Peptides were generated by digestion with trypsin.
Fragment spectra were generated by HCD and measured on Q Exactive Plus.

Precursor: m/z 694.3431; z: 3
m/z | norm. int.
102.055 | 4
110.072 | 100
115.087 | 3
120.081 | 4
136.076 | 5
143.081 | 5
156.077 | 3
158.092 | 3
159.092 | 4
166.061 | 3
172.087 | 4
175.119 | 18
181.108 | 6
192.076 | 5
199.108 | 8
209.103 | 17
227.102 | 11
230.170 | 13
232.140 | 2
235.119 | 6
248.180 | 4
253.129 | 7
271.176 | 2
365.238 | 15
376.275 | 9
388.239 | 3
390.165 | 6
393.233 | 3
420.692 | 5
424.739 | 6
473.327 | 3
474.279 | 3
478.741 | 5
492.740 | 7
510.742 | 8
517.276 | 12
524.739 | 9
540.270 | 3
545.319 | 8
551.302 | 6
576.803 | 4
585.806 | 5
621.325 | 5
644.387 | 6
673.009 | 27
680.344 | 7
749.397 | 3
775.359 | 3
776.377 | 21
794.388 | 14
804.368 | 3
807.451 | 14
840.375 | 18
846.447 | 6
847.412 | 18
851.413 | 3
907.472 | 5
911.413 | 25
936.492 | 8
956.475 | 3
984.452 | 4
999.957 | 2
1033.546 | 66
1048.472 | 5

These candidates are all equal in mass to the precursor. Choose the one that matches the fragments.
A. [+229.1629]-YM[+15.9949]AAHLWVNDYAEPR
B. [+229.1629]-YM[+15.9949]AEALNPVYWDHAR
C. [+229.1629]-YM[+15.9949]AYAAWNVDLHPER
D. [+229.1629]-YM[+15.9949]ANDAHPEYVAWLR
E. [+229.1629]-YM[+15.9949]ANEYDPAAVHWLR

Option: D; peptide: [+229.1629]-YM[+15.9949]ANDAHPEYVAWLR.

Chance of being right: 99%
Assigned peaks: y1 at 175.119, y3 at 474.279, y4 at 545.319, y5 at 644.387, y6 at 807.451, y7 at 936.492, y8 at 1033.546, y8++ at 517.276, y9++ at 585.806, y10++ at 621.325, b1 at 393.233, b2 at 540.270, b5 at 840.375, b6 at 911.413, b7 at 1048.472, b7++ at 524.739, b12++ at 804.368, y1-NH3 at 158.092, y2-NH3 at 271.176, y9-H2O++ at 576.803, b5-CH4SO at 776.377, b6-CH4SO at 847.412, a1 at 365.238, precursor-CH4SO+++ at 673.009, AH-CO internal at 181.108, PE-CO internal at 199.108, AH internal at 209.103, PE internal at 227.102, HP internal at 235.119, PEY internal at 390.165, immonium E at 102.055, immonium H at 110.072, immonium Y at 136.076, immonium W at 159.092, cleaved tag at 230.170